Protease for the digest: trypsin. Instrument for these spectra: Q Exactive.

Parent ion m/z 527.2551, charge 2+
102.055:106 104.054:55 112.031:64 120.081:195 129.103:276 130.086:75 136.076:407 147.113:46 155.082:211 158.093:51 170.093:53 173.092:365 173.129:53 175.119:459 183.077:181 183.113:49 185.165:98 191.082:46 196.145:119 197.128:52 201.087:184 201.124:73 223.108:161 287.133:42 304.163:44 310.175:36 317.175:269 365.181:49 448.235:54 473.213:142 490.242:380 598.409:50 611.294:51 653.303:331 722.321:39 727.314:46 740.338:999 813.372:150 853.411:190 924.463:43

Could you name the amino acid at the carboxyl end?
Arginine, symbol R.

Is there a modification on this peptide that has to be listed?
No modifications to list.

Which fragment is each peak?
102.055 a1 | 136.076 immonium Y | 158.093 y1-NH3 | 173.092 a2 | 173.129 internal LS-CO | 175.119 y1 | 183.077 b2-H2O | 183.113 internal LS-H2O | 201.087 b2 | 201.124 internal LS | 287.133 y2-NH3 | 304.163 y2 | 473.213 y3-NH3 | 490.242 y3 | 653.303 y4 | 722.321 y5-H2O | 740.338 y5 | 853.411 y6 | 924.463 y7

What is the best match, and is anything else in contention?
EALSYWER 0.99

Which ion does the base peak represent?
The ion observed at m/z 740.338 is y5. It represents the last 5 residues (SYWER), charge 1+.

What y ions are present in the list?
y1, y2, y3, y4, y5, y6 and y7.